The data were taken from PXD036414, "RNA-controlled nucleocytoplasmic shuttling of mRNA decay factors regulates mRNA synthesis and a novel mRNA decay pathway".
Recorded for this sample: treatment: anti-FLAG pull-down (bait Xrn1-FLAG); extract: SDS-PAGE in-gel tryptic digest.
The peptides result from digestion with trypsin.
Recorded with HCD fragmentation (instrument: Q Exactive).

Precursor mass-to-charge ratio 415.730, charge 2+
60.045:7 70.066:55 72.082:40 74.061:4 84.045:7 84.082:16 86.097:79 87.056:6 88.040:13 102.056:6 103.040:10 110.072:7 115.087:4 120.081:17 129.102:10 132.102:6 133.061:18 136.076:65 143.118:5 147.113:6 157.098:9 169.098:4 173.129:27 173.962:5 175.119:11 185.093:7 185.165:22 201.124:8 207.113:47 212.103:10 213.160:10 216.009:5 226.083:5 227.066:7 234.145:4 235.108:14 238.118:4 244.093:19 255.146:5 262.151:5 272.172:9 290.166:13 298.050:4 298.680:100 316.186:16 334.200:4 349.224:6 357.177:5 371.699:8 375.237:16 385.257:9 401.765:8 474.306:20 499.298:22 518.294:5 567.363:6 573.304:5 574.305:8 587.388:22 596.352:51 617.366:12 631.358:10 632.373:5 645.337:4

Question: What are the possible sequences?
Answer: YAPNLPR
Estimated probability: 99%

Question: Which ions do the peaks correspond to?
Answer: 298.68 [y5^2+], 86.10 [L/I immonium], 136.08 [Y immonium], 70.07 [P immonium], 596.35 [y5], 207.11 [a2], 499.30 [y4], 235.11 [b2], 290.17 [y5-17^2+], 175.12 [y1], 212.10 [internal PN], 272.17 [y2], 385.26 [y3], 87.06 [N immonium], 255.15 [y2-17], 334.20 [y6^2+], 169.10 [internal AP]

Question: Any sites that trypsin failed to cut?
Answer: Missed sites: 0.

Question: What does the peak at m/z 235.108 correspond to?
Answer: Assignment for m/z 235.108: b2, i.e. the first 2 residues (YA), charge 1+.